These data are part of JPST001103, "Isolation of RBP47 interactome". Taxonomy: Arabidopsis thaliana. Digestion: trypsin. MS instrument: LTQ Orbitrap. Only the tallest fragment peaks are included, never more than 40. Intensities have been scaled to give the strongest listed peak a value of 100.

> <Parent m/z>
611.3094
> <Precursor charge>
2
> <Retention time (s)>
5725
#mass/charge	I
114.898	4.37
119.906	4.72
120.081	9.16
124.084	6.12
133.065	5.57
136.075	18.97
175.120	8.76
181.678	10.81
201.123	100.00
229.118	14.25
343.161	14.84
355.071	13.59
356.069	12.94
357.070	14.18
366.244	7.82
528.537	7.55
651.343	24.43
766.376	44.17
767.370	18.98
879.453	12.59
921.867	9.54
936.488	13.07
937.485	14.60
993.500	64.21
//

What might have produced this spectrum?
DLGGLDDTIFR
Est. probability: 0.99

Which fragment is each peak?
a2 201.12 | y9 993.50 | y6 766.38 | y5 651.34 | b4 343.16 | y8 iso1 937.49 | b2 229.12 | y8 936.49 | y7 879.45 | immonium F 120.08 | y1 175.12